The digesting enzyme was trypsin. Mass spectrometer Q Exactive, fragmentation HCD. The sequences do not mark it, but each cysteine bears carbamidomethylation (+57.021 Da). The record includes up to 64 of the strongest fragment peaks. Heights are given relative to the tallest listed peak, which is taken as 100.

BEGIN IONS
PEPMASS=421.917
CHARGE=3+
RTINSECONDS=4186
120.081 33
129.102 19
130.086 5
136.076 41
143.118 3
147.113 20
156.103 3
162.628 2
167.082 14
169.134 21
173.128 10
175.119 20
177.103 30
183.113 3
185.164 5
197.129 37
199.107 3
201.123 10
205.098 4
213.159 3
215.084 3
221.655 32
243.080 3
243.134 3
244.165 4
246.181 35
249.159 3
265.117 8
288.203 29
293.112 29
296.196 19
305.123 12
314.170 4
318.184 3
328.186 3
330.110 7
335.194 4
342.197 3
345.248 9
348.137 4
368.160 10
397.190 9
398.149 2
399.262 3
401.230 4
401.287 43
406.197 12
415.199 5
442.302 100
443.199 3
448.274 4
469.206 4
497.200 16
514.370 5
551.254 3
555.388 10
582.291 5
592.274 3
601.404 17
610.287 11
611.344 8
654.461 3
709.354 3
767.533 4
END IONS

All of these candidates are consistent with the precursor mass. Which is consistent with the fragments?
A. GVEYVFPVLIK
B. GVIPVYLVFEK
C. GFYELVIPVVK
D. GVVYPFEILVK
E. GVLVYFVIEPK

C, which is GFYELVIPVVK.

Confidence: confident
Peak labels:
120.081: immonium F
129.102: y1-H2O
130.086: y1-NH3
136.076: immonium Y
147.113: y1
169.134: internal PV-CO
173.128: y3++
177.103: a2
185.164: internal LV-CO
197.129: internal PV
205.098: b2
213.159: internal LV
221.655: y4++
243.134: internal EL
246.181: y2
265.117: internal YE-CO
293.112: internal YE
296.196: internal PVV
345.248: y3
368.160: b3
406.197: internal YEL
442.302: y4
469.206: a4
497.200: b4
555.388: y5
582.291: a5
592.274: b5-H2O
610.287: b5
654.461: y6
709.354: b6
767.533: y7